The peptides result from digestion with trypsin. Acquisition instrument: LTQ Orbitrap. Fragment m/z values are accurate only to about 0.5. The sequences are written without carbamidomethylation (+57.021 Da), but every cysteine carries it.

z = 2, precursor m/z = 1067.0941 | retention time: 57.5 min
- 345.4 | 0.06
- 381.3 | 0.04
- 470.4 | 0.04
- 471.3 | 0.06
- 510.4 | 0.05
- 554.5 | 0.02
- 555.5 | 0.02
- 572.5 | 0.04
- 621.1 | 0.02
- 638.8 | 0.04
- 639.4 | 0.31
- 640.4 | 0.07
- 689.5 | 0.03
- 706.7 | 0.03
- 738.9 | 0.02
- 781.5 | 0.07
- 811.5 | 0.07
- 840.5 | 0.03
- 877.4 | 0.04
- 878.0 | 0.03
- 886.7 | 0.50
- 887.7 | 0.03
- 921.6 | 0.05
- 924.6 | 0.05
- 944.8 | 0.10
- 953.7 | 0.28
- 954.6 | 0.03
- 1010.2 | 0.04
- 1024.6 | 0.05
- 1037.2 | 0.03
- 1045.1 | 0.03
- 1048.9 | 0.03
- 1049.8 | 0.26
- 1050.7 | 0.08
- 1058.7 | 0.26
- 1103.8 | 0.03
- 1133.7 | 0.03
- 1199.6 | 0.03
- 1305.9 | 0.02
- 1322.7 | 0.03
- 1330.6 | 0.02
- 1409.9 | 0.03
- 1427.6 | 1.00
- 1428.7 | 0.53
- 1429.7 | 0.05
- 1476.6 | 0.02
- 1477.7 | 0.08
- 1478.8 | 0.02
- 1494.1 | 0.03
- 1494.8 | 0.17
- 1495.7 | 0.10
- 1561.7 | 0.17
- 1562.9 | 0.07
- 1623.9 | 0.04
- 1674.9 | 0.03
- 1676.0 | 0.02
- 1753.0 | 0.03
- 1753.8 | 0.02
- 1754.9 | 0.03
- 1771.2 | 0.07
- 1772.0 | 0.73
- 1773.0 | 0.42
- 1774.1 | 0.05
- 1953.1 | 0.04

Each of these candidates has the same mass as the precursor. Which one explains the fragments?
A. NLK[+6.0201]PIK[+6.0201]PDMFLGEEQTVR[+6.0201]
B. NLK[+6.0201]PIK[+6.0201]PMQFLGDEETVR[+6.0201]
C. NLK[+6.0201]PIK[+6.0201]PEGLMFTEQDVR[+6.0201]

B
Counting the matched b and y ions gives 18 for A, 23 for B and 12 for C.

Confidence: 0.99
Fragment annotation:
* 381.3 = y3+
* 510.4 = y4+
* 639.4 = y5+
* 811.5 = y7+
* 924.6 = y8+
* 1199.6 = y10+
* 1330.6 = y11+
* 1427.6 = y12+
* 1561.7 = y13+
* 781.5 = y13++
* 1674.9 = y14+
* 1772.0 = y15+
* 886.7 = y15++
* 953.7 = y16++
* 1010.2 = y17++
* 572.5 = b5+
* 706.7 = b6+
* 1322.7 = b11+
* 1494.8 = b13+
* 1623.9 = b14+
* 1753.0 = b15+
* 1953.1 = b17+
* 1754.9 = y15-NH3+
* 944.8 = y16-H2O++
* 345.4 = b3-NH3+
* 554.5 = b5-H2O+
* 689.5 = b6-NH3+
* 1305.9 = b11-NH3+
* 640.4 = y5+ iso1
* 1428.7 = y12+ iso1
* 1495.7 = b13+ iso1
* 1562.9 = y13+ iso1
* 1676.0 = y14+ iso1
* 1773.0 = y15+ iso1